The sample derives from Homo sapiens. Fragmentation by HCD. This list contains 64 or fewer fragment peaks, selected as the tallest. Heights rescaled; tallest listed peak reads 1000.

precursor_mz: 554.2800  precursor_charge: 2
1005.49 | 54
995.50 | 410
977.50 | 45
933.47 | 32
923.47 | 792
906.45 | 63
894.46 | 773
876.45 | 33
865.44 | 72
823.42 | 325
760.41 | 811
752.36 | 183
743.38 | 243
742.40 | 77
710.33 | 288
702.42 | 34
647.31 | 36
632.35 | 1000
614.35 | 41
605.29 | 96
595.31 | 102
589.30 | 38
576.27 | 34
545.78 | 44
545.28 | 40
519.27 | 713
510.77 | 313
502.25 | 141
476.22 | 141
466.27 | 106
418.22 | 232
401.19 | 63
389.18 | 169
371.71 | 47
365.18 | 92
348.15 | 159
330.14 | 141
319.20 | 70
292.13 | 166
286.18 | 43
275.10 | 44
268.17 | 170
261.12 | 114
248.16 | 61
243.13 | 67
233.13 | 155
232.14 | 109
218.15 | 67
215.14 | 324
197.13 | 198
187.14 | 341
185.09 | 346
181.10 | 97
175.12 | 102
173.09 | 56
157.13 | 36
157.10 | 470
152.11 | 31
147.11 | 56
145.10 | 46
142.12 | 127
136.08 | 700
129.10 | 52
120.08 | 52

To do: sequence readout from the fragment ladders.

Precursor record: m/z 554.2800 | charge 2+ | neutral mass 1106.545 Da.

The y series goes from the C-terminus, and its starting value is water plus a proton (19.018):
y1 175.12: +156.10 = R
y2 232.14: +57.02 = G
y3 418.22: +186.08 = W
y4 519.27: +101.05 = T
y5 632.35: +113.08 = L/I
y6 760.41: +128.06 = Q
y7 923.47: +163.06 = Y
MH+ - last y ion: 184.08 = a gap (could be P + S, in either order)

From a start of one proton (1.007), the b ions read from the N-terminal end:
b2 185.09: +184.08 = a gap (could be P + S, in either order)
b3 348.15: +163.06 = Y
b4 476.22: +128.07 = Q
b5 589.30: +113.08 = L/I

What the steps support is {184.08}YQLTWGR; they leave the rest open. Each L may be isoleucine.

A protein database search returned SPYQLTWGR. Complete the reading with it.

SP accounts for the 184.08 gap (calc. 184.085).
Its calculated mass is 1106.551 Da, and the precursor gives 1106.545.

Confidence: confident, 99%
Peak labels: 136.08 = imm. Y, 157.10 = a2, 175.12 = y1, 185.09 = b2, 187.14 = int LT-CO, 197.13 = int LT-H2O, 215.14 = int LT, 232.14 = y2, 233.13 = int PY-CO, 261.12 = int PY, 292.13 = int YQ, 330.14 = b3-H2O, 348.15 = b3, 371.71 = y6-H2O^2+, 389.18 = int PYQ, 401.19 = y3-NH3, 418.22 = y3, 476.22 = b4, 502.25 = y8-NH3^2+, 510.77 = y8^2+, 519.27 = y4, 545.28 = precursor-H2O^2+, 545.78 = precursor-H2O^2+ M+1, 589.30 = b5, 614.35 = y5-H2O, 632.35 = y5, 742.40 = y6-H2O, 743.38 = y6-NH3, 760.41 = y6, 906.45 = y7-NH3, 923.47 = y7